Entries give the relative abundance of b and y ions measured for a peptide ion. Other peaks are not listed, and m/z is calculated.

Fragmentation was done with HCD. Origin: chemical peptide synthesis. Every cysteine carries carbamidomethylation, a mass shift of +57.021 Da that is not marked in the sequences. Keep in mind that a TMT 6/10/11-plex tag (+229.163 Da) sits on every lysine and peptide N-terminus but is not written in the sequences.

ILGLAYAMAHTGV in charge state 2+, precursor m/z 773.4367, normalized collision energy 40
175.108	3	y2
276.155	3	y3
343.254	34	b1
413.214	13	y4
456.338	20	b2
484.251	3	y5
513.360	28	b3
626.444	43	b4
635.863	2	b10^2
686.386	2	b11^2
697.481	100	b5
860.544	55	b6
931.581	78	b7
1062.622	28	b8
1133.659	18	b9

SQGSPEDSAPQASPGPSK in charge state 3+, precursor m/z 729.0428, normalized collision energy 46
280.684	25	y3^2
309.195	6	y4^2
317.202	26	b1
357.721	4	y5^2
376.276	41	y1
445.261	27	b2
463.308	35	y2
502.282	35	b3
560.361	56	y3
589.314	100	b4
617.382	60	y4
686.367	11	b5
714.435	93	y5
801.467	14	y6
815.410	20	b6
872.504	6	y7
930.437	73	b7
1017.469	33	b8
1088.506	14	b9

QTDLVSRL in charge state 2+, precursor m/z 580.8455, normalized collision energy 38
132.102	11	y1
288.203	4	y2
358.229	22	b1
375.235	3	y3
459.276	6	b2
474.303	27	y4
515.298	41	b7^2
574.303	100	b3
587.388	57	y5
687.387	57	b4
702.414	6	y6
786.456	29	b5
803.462	17	y7
873.488	11	b6

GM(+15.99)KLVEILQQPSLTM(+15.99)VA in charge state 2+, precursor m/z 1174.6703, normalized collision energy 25
336.159	6	y3
437.206	10	y4
550.291	3	y5
679.928	2	b8^2
734.375	100	y7
743.957	7	b9^2
791.485	1	b3
807.986	46	b10^2
856.513	3	b11^2
862.434	16	y8
900.029	13	b12^2
904.569	3	b4
956.571	28	b13^2
990.492	9	y9
1003.637	9	b5
1007.095	39	b14^2
1080.612	37	b15^2
1103.577	7	y10
1130.146	82	b16^2
1132.680	10	b6
1216.661	3	y11
1245.764	15	b7
1345.703	2	y12
1358.848	16	b8
1486.907	20	b9
1614.965	51	b10
1799.050	2	b12